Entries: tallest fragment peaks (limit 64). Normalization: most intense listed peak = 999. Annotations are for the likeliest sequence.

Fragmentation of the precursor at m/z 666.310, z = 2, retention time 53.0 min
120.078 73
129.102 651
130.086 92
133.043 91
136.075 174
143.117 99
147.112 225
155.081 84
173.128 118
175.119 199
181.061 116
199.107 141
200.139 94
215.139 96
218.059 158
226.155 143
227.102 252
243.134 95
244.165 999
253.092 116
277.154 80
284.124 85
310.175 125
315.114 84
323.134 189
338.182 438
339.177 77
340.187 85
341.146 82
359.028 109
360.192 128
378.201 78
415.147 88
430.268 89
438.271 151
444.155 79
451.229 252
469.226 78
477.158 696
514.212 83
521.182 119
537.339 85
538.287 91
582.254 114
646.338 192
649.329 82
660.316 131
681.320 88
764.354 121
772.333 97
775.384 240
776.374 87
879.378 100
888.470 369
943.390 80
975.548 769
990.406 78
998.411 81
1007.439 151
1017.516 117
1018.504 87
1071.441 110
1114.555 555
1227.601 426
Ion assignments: y1 +K = 147.112, y2 +P = 244.165, y4 +SV = 430.268, y6 +TD = 646.338, y7 +E = 775.384, y8 +L = 888.470, y9 +E = 1017.516, y10 +P = 1114.555, b2 +C(cam)G = 218.059, b3 +P = 315.114, b4 +E = 444.155, y1-H2O = 129.102, y1-NH3 = 130.086, y2-H2O = 226.155, a1 = 133.043, int GPE = 284.124, int PEL = 340.187
Proposed peptide: C(cam)GPELETDSVPK
Confidence in the match: very high, 99%
Formula: C55H90N14O22S
Monoisotopic mass: 1330.6075 Da
Matched intensity: 37%
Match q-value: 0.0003
Neutral mass: 1330.605 Da
Specificity: one end was not made by the enzyme
Residues the ladder does not order: C1-G2, T7-D8, S9-V10

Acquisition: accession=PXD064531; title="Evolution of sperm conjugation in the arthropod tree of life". Conditions of this sample: organism: Cuerna striata; material: spermatostyles (pooled from several males); extract: SDS-PAGE gel slice, in-gel tryptic digest; fraction: gel slice 2. Digestion was done with trypsin. Data acquired on Orbitrap Fusion Lumos.